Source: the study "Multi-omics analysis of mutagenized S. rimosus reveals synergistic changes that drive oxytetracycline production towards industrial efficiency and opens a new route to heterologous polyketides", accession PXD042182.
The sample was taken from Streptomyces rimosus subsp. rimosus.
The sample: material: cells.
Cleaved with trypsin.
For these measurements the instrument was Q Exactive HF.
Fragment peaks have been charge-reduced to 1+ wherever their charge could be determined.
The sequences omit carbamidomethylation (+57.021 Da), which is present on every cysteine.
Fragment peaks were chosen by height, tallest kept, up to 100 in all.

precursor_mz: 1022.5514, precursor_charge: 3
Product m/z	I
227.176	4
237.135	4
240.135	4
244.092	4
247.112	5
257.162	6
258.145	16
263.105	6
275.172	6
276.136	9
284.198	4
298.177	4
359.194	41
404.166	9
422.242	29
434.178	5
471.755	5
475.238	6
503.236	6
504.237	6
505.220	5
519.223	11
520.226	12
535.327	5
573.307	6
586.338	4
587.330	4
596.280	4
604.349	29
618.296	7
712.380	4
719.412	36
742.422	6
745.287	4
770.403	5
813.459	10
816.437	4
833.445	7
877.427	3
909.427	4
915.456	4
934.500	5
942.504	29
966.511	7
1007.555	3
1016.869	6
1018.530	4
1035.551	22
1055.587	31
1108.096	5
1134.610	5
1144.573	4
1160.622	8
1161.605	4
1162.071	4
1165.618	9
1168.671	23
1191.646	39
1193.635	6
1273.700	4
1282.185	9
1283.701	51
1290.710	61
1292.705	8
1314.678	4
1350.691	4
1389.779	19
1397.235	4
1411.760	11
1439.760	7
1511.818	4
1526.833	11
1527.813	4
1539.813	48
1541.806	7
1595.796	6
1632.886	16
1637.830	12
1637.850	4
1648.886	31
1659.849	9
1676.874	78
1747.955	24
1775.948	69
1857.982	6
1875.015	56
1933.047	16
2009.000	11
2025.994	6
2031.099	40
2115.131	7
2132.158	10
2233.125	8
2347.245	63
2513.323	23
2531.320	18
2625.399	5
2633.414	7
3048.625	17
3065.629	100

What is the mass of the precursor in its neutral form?
3064.632 Da [(m/z − 1.00728) × 3].

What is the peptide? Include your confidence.
RITSGNLAELIDQQHVVGVTTNPSIFQK (98%)

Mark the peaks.
227.176 is LI internal, 237.135 is HV internal, 240.135 is GVT-H2O internal, 244.092 is DQ internal, 257.162 is y2-H2O, 258.145 is GVT internal, 275.172 is y2, 276.136 is FQ internal, 298.177 is PSI internal, 359.194 is ITSG internal, 422.242 is y3, 471.755 is b9²⁺, 535.327 is y4, 573.307 is PSIFQ internal, 604.349 is y5-H2O, 719.412 is y6, 742.422 is b7, 770.403 is b14²⁺, 813.459 is b8, 816.437 is y7-NH3, 833.445 is y7, 934.500 is y8, 942.504 is b9, 966.511 is b18²⁺, 1016.869 is p-NH3³⁺, 1018.530 is y9-NH3, 1035.551 is y9, 1055.587 is b10, 1108.096 is b21-H2O²⁺, 1134.610 is y10, 1165.618 is b22-NH3²⁺, 1168.671 is b11, 1191.646 is y11, 1283.701 is b12, 1290.710 is y12, 1389.779 is y13, 1411.760 is b13, 1511.818 is a14, 1526.833 is y14, 1539.813 is b14, 1637.850 is y15-NH3, 1648.886 is a15, 1659.849 is b15-NH3, 1676.874 is b15, 1747.955 is a16, 1775.948 is b16, 1857.982 is b17-NH3, 1875.015 is b17, 2031.099 is b19, 2115.131 is b20-NH3, 2132.158 is b20, 2347.245 is b22, 2513.323 is b24-H2O, 2531.320 is b24, 3065.629 is p